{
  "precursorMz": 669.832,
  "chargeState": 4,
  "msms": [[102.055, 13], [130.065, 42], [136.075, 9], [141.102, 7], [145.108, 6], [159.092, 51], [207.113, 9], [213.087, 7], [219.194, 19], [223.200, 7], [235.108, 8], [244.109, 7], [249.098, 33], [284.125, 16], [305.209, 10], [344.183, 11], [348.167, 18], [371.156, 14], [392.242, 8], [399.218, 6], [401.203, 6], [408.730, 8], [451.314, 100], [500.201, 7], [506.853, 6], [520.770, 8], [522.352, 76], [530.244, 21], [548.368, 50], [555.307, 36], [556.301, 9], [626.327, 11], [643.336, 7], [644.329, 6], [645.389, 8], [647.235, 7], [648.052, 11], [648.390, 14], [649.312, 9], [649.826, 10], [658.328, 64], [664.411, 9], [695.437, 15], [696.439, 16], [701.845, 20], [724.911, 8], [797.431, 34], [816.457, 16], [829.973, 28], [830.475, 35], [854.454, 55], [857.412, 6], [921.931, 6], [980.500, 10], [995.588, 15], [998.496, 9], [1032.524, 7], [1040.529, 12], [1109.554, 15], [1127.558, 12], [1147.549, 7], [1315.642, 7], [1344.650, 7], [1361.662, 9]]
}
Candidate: [+304.2054]-SYIEGWSFSPADSEM[+15.9949]FAK[+304.2054], confident
Mods: an iTRAQ 8-plex tag on the N-terminus, oxidation on M15 and an iTRAQ 8-plex tag on K18 | Chemical formula: C108[13C]14H178N26[15N]2O37S | Calculated monoisotopic mass: 2675.3039 Da | Intensity explained: 57% | Source protein: Translation elongation factor EF1B beta/delta subunit guanine nucleotide exchange domain-containing protein (PTTT1_LOCUS23195, A0A8J9X2J4) | Protein positions: 59-76 | Protein's organism: Phaeodactylum tricornutum
Fragment assignments: {"y1": 451.314, "y2": 522.352, "y4": 816.457, "y4^2": 408.730, "y6": 1032.524, "y7": 1147.549, "y9": 1315.642, "y9^2": 658.328, "y10^2": 701.845, "b1": 392.242, "b2": 555.307, "b4": 797.431, "b5": 854.454, "b6": 1040.529, "b7": 1127.558, "b9": 1361.662, "y9-64^2": 626.327, "y9-18^2": 649.312, "b7-18": 1109.554, "SF-28 internal": 207.113, "SF internal": 235.108, "GW internal": 244.109, "PAD internal": 284.125, "SPAD internal": 371.156, "E immonium": 102.055, "Y immonium": 136.075, "W immonium": 159.092, "tag ion": 305.209}

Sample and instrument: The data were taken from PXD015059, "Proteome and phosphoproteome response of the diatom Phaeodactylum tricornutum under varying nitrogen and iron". Taxonomy: Phaeodactylum tricornutum. The diatom Phaeodactylum tricornutum was grown under varying iron levels over a diel cycle, or under short-term nitrogen changes with different nitrogen sources. The proteome and phosphoproteome were profiled with iTRAQ labelling to find phosphorylation changes tied to nutrient status. Sample details: material: cells. Digestion enzyme: trypsin. MS/MS acquired on LTQ Orbitrap Velos.